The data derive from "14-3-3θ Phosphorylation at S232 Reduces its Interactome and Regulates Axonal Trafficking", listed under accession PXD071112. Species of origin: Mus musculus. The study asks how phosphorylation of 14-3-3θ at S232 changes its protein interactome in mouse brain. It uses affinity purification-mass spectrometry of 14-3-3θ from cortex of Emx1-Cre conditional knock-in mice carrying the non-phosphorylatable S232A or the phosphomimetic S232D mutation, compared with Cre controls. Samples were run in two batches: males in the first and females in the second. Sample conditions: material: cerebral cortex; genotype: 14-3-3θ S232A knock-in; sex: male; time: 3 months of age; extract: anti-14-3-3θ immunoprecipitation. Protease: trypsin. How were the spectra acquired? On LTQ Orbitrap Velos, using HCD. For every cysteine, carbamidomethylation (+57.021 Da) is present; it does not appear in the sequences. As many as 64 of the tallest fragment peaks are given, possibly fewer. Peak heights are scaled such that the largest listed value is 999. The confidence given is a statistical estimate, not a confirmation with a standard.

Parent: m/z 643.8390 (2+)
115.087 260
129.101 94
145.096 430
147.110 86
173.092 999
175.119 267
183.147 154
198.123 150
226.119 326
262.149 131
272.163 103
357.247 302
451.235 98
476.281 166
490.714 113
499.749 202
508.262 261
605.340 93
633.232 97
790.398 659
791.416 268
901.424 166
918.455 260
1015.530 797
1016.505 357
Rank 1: TAVPQGQETLSR - 0.99
Calculated mass: 1285.6626 Da; Bond coverage: 8 of 11; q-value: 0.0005; Organism: Mus musculus
Labelled peaks:
m/z 145.096: a2
m/z 173.092: b2
m/z 175.119: y1
m/z 198.123: int(PQ-CO)
m/z 226.119: int(PQ)
m/z 262.149: y2
m/z 272.163: b3
m/z 451.235: y8-NH3++
m/z 476.281: y4
m/z 499.749: y9-NH3++
m/z 508.262: y9++
m/z 605.340: y5
m/z 790.398: y7
m/z 901.424: y8-NH3
m/z 918.455: y8
m/z 1015.530: y9